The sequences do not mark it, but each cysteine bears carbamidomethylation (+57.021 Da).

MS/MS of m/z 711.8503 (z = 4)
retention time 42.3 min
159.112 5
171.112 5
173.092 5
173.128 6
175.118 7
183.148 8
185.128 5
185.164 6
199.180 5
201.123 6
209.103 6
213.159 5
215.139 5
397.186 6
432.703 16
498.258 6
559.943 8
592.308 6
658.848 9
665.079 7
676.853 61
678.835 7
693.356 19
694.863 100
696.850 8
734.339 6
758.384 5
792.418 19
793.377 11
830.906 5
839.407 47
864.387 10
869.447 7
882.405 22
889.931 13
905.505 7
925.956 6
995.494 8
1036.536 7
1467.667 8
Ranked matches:
  AHTDWVTAIATPIDNSDMIVTSSRDK, probability 0.90
PTMs: none
Calculated mass: 2843.3760 Da
Precursor mass error: -1.4 ppm
Matched intensity: 50%
Bond coverage: 11 of 25
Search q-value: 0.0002
Measured neutral mass: 2843.372 Da
Residues the ladder does not order: A1-H2, T3-A8, P12-I13, D14-D17, S22-K26
Explained peaks: int(TA) 173.092, int(VT-CO) 173.128, int(AI) 185.128, int(IV-CO) 185.164, int(VT) 201.123, b2 209.103, int(IV) 213.159, b7-H2O++ 397.186, b8-H2O++ 432.703, b9++ 498.258, y15+++ 559.943, y5 592.308, y6 693.356, y13++ 734.339, y7 792.418, y15-NH3++ 830.906, y15++ 839.407, b8-H2O 864.387, b8 882.405, y16++ 889.931, y8 905.505, b9 995.494, y9 1036.536, y13 1467.667

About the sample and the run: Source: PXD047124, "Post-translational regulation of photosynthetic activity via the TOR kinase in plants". Sample from Nicotiana benthamiana. Protein cleavage by trypsin. Instrument and fragmentation method: Q Exactive, HCD.